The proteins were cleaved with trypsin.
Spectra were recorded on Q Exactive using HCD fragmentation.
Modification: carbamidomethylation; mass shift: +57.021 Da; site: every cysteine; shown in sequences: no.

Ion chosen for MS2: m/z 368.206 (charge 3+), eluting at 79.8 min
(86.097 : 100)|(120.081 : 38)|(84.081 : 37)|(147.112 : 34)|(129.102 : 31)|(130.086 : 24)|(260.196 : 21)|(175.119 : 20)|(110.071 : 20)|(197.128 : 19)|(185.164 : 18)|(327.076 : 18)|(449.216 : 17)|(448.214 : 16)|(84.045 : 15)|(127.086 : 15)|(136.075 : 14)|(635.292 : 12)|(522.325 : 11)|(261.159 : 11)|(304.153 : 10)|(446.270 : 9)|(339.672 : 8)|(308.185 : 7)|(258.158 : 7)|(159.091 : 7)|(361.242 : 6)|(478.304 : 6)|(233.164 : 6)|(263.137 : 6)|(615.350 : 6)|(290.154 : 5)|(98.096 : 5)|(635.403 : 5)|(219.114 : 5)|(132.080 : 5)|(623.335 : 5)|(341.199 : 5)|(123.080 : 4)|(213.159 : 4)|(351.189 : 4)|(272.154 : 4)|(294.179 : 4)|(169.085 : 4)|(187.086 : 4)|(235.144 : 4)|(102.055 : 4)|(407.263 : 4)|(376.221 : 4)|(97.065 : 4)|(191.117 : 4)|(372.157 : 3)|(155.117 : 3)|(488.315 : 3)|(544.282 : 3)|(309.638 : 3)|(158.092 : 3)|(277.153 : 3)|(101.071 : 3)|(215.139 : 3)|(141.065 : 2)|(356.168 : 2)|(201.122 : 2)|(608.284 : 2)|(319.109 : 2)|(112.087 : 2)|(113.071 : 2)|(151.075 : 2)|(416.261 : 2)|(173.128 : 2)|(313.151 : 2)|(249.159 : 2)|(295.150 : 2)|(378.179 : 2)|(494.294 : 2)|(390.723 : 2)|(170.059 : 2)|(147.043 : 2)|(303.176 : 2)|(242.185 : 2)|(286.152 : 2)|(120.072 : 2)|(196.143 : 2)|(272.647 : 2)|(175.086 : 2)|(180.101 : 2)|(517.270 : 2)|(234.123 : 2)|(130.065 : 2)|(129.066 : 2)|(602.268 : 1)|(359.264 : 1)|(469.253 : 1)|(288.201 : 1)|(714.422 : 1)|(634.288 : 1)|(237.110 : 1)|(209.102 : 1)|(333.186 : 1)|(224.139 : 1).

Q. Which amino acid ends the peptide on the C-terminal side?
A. Lysine (K).

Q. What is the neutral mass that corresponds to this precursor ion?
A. By the relation M = (m/z − 1.00728) × 3, M is 1101.596 Da.

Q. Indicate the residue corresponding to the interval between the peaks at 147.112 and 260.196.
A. The match is leucine or isoleucine (L/I): gap 113.084, residue mass 113.084.

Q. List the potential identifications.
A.
* QLM(+15.99)VHAFIK (confidence 0.99)

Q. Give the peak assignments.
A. 84.05 -> imm. Q-NH3; 84.08 -> imm. K-NH3; 86.10 -> imm. L/I; 101.07 -> a1; 110.07 -> imm. H; 120.08 -> imm. F; 129.10 -> y1-H2O; 130.09 -> y1-NH3; 147.11 -> y1; 224.14 -> b2-H2O; 242.19 -> y2-H2O; 260.20 -> y2; 304.15 -> b5-H2O^2+; 308.19 -> y5^2+; 339.67 -> b6-H2O^2+; 356.17 -> int(HAF); 372.16 -> b3-NH3; 407.26 -> y3; 469.25 -> int(HAFI); 478.30 -> y4; 608.28 -> b5-NH3; 615.35 -> y5; 714.42 -> y6